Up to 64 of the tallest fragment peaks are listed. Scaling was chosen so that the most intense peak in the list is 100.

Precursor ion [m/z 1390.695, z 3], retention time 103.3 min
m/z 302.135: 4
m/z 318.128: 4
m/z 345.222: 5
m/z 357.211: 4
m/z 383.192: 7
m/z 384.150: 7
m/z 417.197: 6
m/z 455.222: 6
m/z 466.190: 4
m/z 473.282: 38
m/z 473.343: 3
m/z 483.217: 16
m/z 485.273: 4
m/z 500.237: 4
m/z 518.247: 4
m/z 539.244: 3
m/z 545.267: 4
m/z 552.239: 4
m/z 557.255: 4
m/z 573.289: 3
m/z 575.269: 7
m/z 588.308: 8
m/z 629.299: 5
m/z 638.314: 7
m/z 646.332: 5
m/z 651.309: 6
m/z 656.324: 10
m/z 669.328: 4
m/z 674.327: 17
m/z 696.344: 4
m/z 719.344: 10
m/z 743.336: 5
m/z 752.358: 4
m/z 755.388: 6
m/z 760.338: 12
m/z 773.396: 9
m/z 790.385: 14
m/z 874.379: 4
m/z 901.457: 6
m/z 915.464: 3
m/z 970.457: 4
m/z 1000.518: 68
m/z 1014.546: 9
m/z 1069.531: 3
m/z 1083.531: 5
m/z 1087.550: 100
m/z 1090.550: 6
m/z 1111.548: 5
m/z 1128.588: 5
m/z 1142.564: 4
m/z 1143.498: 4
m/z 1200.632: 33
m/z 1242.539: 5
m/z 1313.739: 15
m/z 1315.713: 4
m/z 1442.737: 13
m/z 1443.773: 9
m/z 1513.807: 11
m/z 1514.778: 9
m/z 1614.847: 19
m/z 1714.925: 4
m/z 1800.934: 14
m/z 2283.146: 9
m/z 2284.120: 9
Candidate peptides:
1. TTDVTGVVQLNPGVEMVM[Oxidation]PGDNVSVTAELISPIAMDQGLR [0.55]
2. TTDVTGVVQLNPGVEM[Oxidation]VMPGDNVSVTAELISPIAMDQGLR [0.40]
These differ only in where the modification sits.
Protein match: Elongation factor Tu (tufB, A0A0K2G9S8) | Position in protein: 342-381 | Organism: Nitrospira moscoviensis | Measured neutral mass: 4169.063 Da
Annotation, assuming the first: 1087.550 is y10 | 1000.518 is y9 | 473.282 is y4 | 1200.632 is y11 | 1614.847 is y15 | 674.327 is b7 | 483.217 is int. PGDNV | 1313.739 is y12 | 790.385 is y7 | 1800.934 is y17 | 1513.807 is y14 | 656.324 is b7-18 | 719.344 is y6 | 1014.546 is b10 | 2283.146 is y22 | 773.396 is b8 | 588.308 is y5 | 575.269 is b6 | 383.192 is int. PGVE | 384.150 is int. PGDN | 901.457 is b9 | 417.197 is b4 | 755.388 is b8-18 | 1128.588 is b11 | 345.222 is y3 | 1111.548 is b11-17 | 557.255 is b6-18 | 318.128 is b3 | 500.237 is b5-18 | 518.247 is b5 | 302.135 is int. TAE | 357.211 is int. VTGV | 1069.531 is y10-18

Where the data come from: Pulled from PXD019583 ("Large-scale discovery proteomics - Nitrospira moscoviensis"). The material is from Nitrospira moscoviensis. Experimental condition: run type: fraction series; strain: M-1; genome: NZ_CP011801.1; material: cells; medium: NOB mineral salts medium with nitrite; setting: membrane bioreactor, steady state; extract: soluble protein fraction, high pH reversed-phase fractionated; fraction: high pH fraction 6. The sample was digested using trypsin. Spectrometer: Q Exactive.